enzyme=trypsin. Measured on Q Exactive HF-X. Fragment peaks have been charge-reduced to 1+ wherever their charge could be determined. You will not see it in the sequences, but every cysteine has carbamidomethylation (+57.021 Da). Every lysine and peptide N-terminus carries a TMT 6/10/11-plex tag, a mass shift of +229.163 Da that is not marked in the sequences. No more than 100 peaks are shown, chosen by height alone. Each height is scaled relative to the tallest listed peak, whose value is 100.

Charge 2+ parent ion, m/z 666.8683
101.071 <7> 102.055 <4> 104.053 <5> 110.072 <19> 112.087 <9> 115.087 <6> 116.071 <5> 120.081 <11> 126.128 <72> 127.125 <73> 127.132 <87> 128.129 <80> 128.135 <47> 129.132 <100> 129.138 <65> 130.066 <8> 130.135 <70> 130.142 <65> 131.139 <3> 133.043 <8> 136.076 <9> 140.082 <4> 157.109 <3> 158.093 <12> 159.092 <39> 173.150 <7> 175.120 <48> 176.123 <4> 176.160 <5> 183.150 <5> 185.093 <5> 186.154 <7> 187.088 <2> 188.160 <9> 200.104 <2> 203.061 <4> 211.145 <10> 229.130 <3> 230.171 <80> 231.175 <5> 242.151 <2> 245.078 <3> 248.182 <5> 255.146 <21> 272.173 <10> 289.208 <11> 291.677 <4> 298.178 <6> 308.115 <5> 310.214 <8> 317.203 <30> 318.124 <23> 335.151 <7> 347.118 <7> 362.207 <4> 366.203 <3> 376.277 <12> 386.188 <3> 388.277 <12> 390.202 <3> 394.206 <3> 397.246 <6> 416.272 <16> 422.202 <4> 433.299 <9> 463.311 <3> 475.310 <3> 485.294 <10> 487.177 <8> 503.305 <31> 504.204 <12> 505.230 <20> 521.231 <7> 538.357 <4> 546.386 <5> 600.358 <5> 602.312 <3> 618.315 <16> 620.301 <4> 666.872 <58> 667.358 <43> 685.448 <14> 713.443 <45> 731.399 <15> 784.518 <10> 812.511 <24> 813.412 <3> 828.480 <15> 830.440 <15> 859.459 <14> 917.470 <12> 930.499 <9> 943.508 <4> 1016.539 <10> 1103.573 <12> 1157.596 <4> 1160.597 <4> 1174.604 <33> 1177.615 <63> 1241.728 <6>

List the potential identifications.
- SVSPLVWCR: near certain, 99%

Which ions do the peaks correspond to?
112.087,Imm-R-NH3
126.128,reporter
127.125,reporter
127.132,reporter
128.129,reporter
128.135,reporter
129.132,reporter
129.138,reporter
130.135,reporter
130.142,reporter
131.139,reporter
133.043,Imm-C(cam)
157.109,y1-H2O
158.093,y1-NH3
159.092,Imm-W
175.120,y1
176.123,y1 isotope
230.171,intact tag
231.175,intact tag isotope
289.208,a1
298.178,internal SPL
310.214,internal PLV
317.203,b1
318.124,y2-NH3
335.151,y2
388.277,a2
397.246,internal VSPL
416.272,b2
475.310,a3
485.294,b3-H2O
503.305,b3
504.204,y3-NH3
521.231,y3
600.358,b4
620.301,y4
666.872,precursor^2+
685.448,a5
713.443,b5
784.518,a6
812.511,b6
813.412,y6-NH3
830.440,y6
917.470,y7
1016.539,y8

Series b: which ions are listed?
b1, b2, b3, b4, b5 and b6.